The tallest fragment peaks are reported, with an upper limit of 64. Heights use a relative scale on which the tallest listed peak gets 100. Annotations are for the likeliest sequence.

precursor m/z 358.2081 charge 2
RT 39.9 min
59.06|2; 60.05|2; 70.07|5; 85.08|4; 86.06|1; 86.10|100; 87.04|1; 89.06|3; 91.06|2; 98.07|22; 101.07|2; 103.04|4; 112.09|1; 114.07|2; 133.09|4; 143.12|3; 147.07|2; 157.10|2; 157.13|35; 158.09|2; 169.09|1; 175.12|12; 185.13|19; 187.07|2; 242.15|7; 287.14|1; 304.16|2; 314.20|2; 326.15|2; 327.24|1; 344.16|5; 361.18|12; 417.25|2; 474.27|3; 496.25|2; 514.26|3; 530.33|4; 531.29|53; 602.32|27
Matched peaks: 175.12 is y1+ +R; 304.16 is y2+ +E; 361.18 is y3+ +G; 474.27 is y4+ +L; 531.29 is y5+ +G; 602.32 is y6+ +A; 185.13 is b2+ +LA; 242.15 is b3+ +G; 158.09 is y1-NH3+; 287.14 is y2-NH3+; 344.16 is y3-NH3+; 514.26 is y5-NH3+; 157.13 is a2+; 187.07 is GE internal; 86.10 is imm. L/I; 112.09 is imm. R-NH3
Sequence: LAGLGER
Certainty: 99%
PTMs: none; Elemental formula: C30H54N10O10; Theoretical neutral mass: 714.4024 Da; Mass error: -1.1 ppm; Bond coverage: 6 of 6; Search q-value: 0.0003; Measured neutral mass: 714.402 Da

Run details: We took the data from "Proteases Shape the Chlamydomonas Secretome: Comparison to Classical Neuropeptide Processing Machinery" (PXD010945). Derived from Chlamydomonas reinhardtii. Recorded for this sample: material: soluble secretome of mating gametes; extract: SDS-PAGE gel slice, tryptic digest. Digested with trypsin. MS used: Orbitrap Fusion.